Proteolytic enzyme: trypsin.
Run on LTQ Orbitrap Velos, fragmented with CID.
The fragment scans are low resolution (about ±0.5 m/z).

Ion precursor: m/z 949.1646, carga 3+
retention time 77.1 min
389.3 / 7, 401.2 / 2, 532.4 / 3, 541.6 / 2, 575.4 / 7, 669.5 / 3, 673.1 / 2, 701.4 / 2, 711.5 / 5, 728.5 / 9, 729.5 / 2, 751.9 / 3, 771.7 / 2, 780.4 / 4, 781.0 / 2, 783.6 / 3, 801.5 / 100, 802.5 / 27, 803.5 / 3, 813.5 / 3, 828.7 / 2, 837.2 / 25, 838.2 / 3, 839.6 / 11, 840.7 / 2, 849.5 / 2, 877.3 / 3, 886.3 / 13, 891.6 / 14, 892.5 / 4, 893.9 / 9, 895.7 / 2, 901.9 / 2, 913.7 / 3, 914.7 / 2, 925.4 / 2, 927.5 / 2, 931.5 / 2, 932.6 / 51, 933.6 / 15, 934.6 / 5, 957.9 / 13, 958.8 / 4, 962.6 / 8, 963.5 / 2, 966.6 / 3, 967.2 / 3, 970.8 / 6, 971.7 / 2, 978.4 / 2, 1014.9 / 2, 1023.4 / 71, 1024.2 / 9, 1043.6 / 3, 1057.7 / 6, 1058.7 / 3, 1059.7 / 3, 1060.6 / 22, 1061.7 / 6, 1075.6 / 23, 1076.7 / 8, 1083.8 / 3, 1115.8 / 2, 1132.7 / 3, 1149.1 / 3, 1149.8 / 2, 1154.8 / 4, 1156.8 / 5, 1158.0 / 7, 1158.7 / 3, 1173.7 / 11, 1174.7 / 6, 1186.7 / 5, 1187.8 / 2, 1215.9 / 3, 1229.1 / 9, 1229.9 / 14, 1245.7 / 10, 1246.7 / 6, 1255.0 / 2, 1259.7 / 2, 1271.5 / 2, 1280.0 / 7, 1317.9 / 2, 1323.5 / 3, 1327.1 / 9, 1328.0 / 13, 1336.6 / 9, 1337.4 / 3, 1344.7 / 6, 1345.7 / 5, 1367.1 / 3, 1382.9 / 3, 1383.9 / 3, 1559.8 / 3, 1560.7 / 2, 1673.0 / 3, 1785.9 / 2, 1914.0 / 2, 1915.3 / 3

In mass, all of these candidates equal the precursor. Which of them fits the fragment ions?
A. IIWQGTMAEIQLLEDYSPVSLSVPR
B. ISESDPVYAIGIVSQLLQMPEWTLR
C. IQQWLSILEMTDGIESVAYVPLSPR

Answer: B
Matched b and y ion counts: 4 for A, 26 for B and 5 for C.

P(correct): 0.99
Interpreted peaks:
532.4: b(5)
575.4: y(4)
673.1: b(13)++
728.5: b(7)
729.5: b(7) 13C
801.5: y(6)
802.5: y(6) 13C
837.2: b(16)++
886.3: y(15)++
891.6: b(8)
892.5: b(8) 13C
893.9: b(17)++
932.6: y(7)
933.6: y(7) 13C
957.9: b(18)++
962.6: b(9)
963.5: b(9) 13C
1023.4: b(19)++
1059.7: y(18)++
1060.6: y(8)
1061.7: y(8) 13C
1075.6: b(10)
1076.7: b(10) 13C
1132.7: b(11)
1173.7: y(9)
1174.7: y(9) 13C
1229.1: b(22)++
1245.7: b(12)
1246.7: b(12) 13C
1336.6: b(24)++
1344.7: b(13)
1345.7: b(13) 13C
1559.8: b(15)
1560.7: b(15) 13C
1673.0: b(16)
1914.0: b(18)